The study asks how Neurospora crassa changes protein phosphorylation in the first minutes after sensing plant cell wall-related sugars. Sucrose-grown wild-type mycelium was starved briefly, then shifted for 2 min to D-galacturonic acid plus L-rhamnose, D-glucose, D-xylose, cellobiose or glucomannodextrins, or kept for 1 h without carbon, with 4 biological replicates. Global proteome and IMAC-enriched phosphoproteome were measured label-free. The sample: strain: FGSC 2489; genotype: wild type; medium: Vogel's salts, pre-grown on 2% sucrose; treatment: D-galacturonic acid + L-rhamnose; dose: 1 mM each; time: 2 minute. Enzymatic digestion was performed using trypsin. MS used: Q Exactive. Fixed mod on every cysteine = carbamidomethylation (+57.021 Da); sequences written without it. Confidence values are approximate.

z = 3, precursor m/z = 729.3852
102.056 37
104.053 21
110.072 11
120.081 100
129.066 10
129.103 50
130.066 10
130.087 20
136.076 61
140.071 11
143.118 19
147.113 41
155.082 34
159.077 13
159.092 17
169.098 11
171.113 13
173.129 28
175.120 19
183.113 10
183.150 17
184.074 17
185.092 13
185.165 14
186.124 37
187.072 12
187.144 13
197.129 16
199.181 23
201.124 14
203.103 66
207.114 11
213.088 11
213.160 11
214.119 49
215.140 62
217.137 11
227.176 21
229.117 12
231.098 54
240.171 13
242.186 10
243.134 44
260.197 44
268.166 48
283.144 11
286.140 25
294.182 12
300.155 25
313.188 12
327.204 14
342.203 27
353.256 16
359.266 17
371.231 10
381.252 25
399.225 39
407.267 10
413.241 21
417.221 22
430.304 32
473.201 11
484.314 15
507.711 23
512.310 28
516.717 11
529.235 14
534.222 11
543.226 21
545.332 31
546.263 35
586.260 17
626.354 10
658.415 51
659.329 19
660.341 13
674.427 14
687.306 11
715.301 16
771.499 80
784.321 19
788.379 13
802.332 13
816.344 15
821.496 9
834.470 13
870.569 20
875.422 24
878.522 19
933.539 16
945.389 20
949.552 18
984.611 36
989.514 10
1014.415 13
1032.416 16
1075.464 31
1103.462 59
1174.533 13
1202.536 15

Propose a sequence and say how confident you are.
TEEGRNEESAVNVLLDAVLK
Probability correct: 99%

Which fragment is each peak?
* 771.499 = y7
* 203.103 = a2
* 1103.462 = b10
* 231.098 = b2
* 658.415 = y6
* 129.103 = y1-H2O
* 260.197 = y2
* 147.113 = y1
* 399.225 = int LDAV
* 102.056 = imm(E)
* 984.611 = y9
* 430.304 = y4
* 545.332 = y5
* 1075.464 = a10
* 342.203 = int LLD
* 286.140 = int DAV
* 300.155 = int LDA
* 507.711 = b9-H2O^2+
* 413.241 = int LLDA
* 543.226 = b10-H2O^2+
* 945.389 = b8
* 130.087 = y1-NH3
* 870.569 = y8
* 359.266 = y3
* 1032.416 = b9
* 1202.536 = b11
* 816.344 = b7
* 529.235 = int RNEE
* 327.204 = int NVL
* 1014.415 = b9-H2O
* 1174.533 = a11
* 313.188 = int VNV
* 213.088 = b2-H2O
* 516.717 = b9^2+
* 687.306 = b6
* 473.201 = b8^2+
* 242.186 = y2-H2O

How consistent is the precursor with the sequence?
Compared with the calculated m/z (729.3815), the error amounts to +5.1 ppm.